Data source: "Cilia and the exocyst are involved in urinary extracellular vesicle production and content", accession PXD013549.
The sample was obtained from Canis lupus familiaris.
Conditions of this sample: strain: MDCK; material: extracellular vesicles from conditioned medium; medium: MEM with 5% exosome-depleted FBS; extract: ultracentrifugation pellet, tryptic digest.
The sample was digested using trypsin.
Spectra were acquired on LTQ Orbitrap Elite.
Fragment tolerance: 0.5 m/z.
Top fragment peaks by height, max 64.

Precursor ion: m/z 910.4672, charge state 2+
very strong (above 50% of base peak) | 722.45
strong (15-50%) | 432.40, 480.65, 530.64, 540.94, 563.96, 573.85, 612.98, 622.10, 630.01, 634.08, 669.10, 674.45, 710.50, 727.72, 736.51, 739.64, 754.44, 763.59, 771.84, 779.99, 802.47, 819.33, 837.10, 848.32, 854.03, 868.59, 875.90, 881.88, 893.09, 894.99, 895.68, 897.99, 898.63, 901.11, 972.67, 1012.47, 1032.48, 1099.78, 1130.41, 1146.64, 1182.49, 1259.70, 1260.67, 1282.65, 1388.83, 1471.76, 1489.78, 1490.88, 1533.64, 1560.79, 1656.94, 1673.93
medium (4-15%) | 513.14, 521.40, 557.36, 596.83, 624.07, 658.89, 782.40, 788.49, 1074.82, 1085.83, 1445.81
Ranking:
1) NFDAERDALNIETAIK (99%)
Mods: none | Mass error: +4.8 ppm | Backbone bonds with an ion: 10 of 15 | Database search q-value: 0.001 | Order taken from the database: N1-F2, A4-D7, A8-L9
Matched peaks: 432.40 is y4; 674.45 is y6; 788.49 is y7; 972.67 is y9; 722.45 is y13++; 779.99 is y14++; 848.32 is b7; 1032.48 is b9; 1146.64 is b10; 573.85 is b10++; 1259.70 is b11; 1388.83 is b12; 1489.78 is b13; 1560.79 is b14; 1673.93 is b15; 1471.76 is b13-H2O; 1656.94 is b15-NH3; 1260.67 is b11 isotope; 1490.88 is b13 isotope